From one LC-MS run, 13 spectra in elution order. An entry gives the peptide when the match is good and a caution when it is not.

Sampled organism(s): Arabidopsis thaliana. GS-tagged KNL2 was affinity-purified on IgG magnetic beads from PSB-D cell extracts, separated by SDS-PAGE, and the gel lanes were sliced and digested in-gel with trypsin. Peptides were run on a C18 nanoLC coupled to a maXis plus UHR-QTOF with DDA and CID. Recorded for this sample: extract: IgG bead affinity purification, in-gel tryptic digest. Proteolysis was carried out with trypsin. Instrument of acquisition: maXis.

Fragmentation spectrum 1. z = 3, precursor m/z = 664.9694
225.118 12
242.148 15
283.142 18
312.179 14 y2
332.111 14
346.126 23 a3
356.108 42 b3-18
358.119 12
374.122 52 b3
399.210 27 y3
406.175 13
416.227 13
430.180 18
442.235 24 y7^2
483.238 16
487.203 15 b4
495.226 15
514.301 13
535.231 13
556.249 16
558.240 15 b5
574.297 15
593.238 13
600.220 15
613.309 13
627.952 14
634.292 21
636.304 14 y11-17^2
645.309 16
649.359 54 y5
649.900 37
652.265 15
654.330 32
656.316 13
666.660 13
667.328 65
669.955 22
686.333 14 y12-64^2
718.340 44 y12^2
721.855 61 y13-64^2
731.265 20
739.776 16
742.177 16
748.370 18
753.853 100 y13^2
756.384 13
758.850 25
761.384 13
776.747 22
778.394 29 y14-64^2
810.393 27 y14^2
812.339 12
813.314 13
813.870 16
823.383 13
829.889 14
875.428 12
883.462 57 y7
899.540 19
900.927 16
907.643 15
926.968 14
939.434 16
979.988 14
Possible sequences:
1) (+42.01)-DSEIAM(+15.99)GGYQPHHLSHR (unlikely)

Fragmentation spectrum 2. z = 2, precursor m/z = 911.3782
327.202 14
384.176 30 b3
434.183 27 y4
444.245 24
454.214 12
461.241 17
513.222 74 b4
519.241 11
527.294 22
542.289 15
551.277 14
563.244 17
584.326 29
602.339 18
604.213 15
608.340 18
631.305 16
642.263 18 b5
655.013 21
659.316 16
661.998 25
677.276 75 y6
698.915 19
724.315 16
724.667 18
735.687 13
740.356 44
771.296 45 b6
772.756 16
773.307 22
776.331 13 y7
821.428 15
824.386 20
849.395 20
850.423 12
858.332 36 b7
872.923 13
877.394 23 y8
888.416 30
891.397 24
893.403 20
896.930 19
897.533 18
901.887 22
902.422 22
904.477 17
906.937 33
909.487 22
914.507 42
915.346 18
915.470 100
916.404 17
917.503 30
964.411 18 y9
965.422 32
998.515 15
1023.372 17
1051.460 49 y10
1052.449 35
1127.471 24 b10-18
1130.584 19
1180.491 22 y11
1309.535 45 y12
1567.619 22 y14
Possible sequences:
1) (+26.02)-VEEEEESSTVNEGDDK (probable)

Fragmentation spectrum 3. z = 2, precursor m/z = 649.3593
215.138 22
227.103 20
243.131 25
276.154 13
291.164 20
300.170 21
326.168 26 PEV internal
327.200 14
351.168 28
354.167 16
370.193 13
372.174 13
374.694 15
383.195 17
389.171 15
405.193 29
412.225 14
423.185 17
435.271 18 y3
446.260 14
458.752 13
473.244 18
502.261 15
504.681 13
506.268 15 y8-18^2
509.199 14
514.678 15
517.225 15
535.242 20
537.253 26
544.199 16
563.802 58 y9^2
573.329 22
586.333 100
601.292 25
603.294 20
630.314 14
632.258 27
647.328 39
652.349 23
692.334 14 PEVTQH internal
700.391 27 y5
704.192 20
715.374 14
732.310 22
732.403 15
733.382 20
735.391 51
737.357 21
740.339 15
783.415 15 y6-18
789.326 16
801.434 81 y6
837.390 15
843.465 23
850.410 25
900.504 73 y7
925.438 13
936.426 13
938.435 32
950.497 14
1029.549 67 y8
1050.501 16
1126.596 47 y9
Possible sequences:
1) VAPEVTQHFIR with an M+1 precursor (confident)

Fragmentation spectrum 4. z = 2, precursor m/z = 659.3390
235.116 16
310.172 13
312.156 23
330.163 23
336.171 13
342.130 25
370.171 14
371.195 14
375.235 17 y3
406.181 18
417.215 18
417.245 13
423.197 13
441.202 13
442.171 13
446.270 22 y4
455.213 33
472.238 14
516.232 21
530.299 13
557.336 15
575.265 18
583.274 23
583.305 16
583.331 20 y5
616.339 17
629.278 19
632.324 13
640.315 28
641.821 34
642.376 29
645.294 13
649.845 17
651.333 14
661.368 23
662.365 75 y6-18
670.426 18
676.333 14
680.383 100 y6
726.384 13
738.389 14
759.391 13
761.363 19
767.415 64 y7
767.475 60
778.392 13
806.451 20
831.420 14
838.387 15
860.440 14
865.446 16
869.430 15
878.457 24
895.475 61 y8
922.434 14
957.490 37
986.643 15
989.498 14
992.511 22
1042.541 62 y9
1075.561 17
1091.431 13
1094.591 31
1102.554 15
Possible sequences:
1) QFFQSPHASLR (confident)

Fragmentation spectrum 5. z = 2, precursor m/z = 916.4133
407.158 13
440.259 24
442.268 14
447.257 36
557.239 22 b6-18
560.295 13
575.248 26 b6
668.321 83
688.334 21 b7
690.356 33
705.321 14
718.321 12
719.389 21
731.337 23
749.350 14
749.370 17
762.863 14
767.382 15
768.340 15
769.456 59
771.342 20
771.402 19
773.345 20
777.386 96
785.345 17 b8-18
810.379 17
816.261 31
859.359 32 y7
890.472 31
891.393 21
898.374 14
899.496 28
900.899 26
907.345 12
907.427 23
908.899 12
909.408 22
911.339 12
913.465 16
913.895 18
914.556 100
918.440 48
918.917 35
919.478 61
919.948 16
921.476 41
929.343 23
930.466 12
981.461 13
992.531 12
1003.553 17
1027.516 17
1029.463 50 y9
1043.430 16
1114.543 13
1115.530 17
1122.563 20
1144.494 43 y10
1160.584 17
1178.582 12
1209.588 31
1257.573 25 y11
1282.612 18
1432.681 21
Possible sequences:
1) ETAMAAIDGLN(+0.98)GTYTM(+15.99)R (possible)

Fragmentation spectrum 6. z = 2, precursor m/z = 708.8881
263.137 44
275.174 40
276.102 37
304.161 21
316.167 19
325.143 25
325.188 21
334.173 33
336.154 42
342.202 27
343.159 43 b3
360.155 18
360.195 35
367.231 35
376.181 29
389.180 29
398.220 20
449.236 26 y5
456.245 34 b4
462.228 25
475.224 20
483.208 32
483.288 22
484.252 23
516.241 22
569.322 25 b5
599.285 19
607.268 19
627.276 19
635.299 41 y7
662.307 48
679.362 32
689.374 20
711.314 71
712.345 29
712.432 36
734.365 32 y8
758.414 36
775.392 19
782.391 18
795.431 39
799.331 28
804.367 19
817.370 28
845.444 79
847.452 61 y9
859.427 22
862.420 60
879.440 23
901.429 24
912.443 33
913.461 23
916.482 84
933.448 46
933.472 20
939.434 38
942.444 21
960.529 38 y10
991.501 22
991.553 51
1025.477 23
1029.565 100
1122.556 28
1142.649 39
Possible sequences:
1) NDILIIVGETGSGK with an M+1 precursor (probable)

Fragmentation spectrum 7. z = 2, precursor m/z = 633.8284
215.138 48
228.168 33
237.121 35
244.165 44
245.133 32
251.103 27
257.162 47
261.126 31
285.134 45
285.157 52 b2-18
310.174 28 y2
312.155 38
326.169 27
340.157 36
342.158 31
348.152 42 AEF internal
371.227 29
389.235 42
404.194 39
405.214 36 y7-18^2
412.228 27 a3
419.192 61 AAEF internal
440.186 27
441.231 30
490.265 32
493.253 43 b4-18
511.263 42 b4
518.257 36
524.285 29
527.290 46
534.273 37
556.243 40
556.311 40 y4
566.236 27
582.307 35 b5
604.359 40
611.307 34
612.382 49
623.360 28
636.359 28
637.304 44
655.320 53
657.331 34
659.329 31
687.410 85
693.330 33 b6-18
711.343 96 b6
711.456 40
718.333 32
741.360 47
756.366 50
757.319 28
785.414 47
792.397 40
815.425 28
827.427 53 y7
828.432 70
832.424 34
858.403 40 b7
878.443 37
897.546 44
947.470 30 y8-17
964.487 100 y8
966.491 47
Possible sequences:
1) (+42.01)-LFHAAEFVYK (likely)

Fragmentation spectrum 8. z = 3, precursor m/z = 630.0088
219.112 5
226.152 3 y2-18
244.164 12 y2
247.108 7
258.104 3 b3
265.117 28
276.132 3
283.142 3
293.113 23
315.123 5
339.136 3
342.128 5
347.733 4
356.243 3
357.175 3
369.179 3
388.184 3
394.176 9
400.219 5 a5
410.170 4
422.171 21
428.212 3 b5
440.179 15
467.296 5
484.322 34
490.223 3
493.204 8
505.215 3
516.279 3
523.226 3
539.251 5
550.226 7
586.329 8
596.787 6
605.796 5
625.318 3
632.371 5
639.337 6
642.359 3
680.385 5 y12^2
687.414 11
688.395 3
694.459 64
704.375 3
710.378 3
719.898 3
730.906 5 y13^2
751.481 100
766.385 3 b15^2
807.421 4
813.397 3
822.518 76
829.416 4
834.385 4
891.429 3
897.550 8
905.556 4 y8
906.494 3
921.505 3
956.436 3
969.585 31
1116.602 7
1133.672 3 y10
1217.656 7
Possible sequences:
1) AADGITPEDINALHLIPK (likely)

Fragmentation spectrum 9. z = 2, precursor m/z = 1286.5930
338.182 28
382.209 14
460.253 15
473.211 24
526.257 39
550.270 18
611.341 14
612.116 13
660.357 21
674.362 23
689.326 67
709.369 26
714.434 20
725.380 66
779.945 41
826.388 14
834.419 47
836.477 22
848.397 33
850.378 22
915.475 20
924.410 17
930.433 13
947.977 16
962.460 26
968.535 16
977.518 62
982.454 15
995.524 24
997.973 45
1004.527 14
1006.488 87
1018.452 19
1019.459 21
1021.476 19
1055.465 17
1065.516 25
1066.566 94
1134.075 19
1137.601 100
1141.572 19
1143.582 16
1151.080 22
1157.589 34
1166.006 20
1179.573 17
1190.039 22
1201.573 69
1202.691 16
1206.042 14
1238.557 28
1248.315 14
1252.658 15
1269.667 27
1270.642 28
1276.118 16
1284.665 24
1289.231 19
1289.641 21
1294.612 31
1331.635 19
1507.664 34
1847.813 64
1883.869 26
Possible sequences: not identified

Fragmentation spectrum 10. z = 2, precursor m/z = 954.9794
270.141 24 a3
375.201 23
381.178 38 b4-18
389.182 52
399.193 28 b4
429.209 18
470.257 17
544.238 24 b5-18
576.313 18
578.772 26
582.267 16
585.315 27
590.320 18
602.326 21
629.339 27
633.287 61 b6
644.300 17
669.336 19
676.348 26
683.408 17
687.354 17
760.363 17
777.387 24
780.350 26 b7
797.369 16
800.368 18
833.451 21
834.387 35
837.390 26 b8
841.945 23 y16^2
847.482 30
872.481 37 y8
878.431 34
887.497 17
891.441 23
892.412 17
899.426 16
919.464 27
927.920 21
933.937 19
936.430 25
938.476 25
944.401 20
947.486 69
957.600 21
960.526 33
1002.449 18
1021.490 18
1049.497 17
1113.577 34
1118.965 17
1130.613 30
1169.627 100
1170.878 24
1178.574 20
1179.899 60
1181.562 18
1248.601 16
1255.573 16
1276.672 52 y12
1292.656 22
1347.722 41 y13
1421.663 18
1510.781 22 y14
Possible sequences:
1) (+26.02)-EAATYAFGSILEGPTIDK (possible)

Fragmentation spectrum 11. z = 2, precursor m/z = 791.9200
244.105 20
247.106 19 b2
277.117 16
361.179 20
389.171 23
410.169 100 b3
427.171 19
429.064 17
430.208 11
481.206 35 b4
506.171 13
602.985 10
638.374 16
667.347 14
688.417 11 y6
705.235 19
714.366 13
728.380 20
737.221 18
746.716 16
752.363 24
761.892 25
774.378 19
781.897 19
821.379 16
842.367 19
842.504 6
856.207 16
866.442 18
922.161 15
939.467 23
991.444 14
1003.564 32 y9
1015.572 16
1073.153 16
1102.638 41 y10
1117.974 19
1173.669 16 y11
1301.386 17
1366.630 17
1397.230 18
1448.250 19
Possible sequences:
1) (+26.02)-YGYAVDSLLEVLSK (possible)

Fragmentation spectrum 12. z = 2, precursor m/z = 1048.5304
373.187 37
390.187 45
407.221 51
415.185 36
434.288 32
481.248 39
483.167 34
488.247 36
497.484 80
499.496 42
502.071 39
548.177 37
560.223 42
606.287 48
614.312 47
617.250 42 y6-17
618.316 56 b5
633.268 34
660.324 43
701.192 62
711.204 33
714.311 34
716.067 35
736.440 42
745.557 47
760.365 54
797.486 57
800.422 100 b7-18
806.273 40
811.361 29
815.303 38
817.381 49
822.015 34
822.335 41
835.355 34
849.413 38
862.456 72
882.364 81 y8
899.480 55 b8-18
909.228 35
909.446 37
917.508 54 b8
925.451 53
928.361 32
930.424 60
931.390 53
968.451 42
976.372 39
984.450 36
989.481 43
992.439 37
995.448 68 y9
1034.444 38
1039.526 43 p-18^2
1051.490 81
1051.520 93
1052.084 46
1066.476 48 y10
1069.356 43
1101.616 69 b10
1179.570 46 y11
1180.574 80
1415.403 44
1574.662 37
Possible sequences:
1) (+26.02)-YLSDILSVLALTM(+15.99)SADGER (unlikely)

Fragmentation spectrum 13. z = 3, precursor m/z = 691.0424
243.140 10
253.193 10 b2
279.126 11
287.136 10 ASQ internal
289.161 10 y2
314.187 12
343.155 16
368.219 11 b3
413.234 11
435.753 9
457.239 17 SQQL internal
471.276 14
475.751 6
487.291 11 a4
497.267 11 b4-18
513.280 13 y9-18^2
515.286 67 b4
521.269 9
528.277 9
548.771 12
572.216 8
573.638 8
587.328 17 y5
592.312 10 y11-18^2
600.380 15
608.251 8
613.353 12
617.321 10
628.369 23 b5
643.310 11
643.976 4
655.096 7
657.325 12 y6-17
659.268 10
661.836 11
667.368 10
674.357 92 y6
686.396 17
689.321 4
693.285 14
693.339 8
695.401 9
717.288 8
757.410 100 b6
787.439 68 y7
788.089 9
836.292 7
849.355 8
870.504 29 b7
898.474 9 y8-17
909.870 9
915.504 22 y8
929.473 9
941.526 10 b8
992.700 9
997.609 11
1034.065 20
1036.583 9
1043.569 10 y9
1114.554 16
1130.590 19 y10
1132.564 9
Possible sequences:
1) (+26.02)-LLDFLEIASQQLSANLNR (probable)